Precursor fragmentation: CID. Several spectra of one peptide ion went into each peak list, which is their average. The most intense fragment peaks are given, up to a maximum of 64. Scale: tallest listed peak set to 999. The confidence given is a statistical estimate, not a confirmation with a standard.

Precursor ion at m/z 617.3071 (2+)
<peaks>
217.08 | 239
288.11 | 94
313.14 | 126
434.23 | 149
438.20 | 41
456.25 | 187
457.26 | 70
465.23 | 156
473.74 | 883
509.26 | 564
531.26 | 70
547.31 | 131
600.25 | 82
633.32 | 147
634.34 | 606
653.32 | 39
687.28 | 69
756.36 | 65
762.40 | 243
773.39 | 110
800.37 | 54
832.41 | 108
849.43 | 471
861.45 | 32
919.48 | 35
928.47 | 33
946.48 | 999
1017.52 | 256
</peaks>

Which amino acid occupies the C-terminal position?
R (arginine).

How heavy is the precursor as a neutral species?
The expression (m/z − 1.00728) × 2 evaluates to 1232.600 Da.

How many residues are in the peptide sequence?
12 residues.

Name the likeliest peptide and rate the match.
SEAPSQSLSATR
Reliability: 0.99

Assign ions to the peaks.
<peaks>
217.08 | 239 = b2+
288.11 | 94 = b3+
313.14 | 126 = int PSQ
434.23 | 149 = y4+
438.20 | 41 = unassigned
456.25 | 187 = unassigned
457.26 | 70 = unassigned
465.23 | 156 = y9-NH3++
473.74 | 883 = y9++
509.26 | 564 = y10++
531.26 | 70 = unassigned
547.31 | 131 = y5+
600.25 | 82 = b6+
633.32 | 147 = unassigned
634.34 | 606 = y6+
653.32 | 39 = unassigned
687.28 | 69 = b7+
756.36 | 65 = unassigned
762.40 | 243 = y7+
773.39 | 110 = unassigned
800.37 | 54 = b8+
832.41 | 108 = y8-NH3+
849.43 | 471 = y8+
861.45 | 32 = unassigned
919.48 | 35 = unassigned
928.47 | 33 = y9-H2O+
946.48 | 999 = y9+
1017.52 | 256 = y10+
</peaks>

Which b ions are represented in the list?
b2, b3, b6, b7 and b8.

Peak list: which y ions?
y4, y5, y6, y7, y8, y9 and y10.

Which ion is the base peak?
The ion observed at m/z 946.48 is y9+. It represents the last 9 residues (PSQSLSATR), charge 1+.